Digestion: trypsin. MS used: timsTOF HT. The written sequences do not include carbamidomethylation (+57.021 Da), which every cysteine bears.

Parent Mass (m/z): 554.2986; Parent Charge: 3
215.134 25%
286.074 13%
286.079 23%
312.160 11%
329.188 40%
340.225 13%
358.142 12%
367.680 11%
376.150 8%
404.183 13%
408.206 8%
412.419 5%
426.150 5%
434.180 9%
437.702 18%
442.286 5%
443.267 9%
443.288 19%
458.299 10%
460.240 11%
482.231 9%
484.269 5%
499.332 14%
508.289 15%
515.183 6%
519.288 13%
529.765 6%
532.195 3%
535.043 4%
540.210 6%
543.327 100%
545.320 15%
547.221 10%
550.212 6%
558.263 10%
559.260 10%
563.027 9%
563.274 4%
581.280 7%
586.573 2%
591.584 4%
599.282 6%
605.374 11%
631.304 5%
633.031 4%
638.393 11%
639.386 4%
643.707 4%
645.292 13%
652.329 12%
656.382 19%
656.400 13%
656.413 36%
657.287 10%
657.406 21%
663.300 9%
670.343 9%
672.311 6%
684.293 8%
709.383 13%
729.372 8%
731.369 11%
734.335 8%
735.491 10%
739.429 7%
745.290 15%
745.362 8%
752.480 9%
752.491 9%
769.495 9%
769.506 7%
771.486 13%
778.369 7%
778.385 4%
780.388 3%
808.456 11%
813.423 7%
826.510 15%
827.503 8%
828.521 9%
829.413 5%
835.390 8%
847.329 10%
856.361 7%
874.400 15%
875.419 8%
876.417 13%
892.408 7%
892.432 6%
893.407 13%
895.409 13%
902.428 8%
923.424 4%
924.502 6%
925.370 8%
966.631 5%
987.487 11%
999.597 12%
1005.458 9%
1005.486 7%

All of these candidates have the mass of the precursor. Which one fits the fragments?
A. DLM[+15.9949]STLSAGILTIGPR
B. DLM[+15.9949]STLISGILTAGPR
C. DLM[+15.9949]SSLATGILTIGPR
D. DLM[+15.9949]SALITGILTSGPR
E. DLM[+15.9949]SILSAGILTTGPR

C

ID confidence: firm
Explained peaks: [(329.188, "y3"), (358.142, "b3-H2O"), (376.150, "b3"), (442.286, "y4"), (543.327, "y5"), (550.212, "b5"), (638.393, "y6-H2O"), (639.386, "y6-NH3"), (645.292, "b6-H2O"), (656.413, "y6"), (663.300, "b6"), (670.343, "b7-CH4SO"), (734.335, "b7"), (752.480, "y7-NH3"), (769.495, "y7"), (826.510, "y8"), (835.390, "b8"), (874.400, "b9-H2O"), (892.408, "b9"), (987.487, "b10-H2O"), (1005.486, "b10")]